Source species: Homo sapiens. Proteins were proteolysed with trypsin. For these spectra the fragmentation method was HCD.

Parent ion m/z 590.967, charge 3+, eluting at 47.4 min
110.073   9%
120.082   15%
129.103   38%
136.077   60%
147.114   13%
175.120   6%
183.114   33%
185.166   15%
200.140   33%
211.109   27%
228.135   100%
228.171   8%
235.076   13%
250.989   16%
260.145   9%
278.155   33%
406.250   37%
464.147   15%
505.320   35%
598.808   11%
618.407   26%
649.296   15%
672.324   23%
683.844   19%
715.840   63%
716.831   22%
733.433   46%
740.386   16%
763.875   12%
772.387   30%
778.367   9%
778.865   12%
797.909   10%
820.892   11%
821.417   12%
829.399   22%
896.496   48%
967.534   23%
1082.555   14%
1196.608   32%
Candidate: LNLSM(ox)NDAYDIVKMK
Reliability: high
PTMs: oxidation on M5 | Source protein: Dual specificity protein phosphatase 6 (DUSP6, Q16828) | Organism: Homo sapiens | Residues the ladder does not order: none
Marked peaks:
* 147.114 = y1
* 278.155 = y2
* 406.250 = y3
* 505.320 = y4
* 618.407 = y5
* 733.433 = y6
* 896.496 = y7
* 967.534 = y8
* 1082.555 = y9
* 1196.608 = y10
* 598.808 = y10^2+
* 672.324 = y11^2+
* 715.840 = y12^2+
* 772.387 = y13^2+
* 829.399 = y14^2+
* 228.135 = b2
* 129.103 = y1-18
* 260.145 = y2-18
* 683.844 = y12-64^2+
* 740.386 = y13-64^2+
* 763.875 = y13-17^2+
* 820.892 = y14-17^2+
* 211.109 = b2-17
* 200.140 = a2
* 228.171 = internal VK
* 235.076 = internal SM(ox)
* 464.147 = internal SM(ox)ND
* 136.077 = immonium Y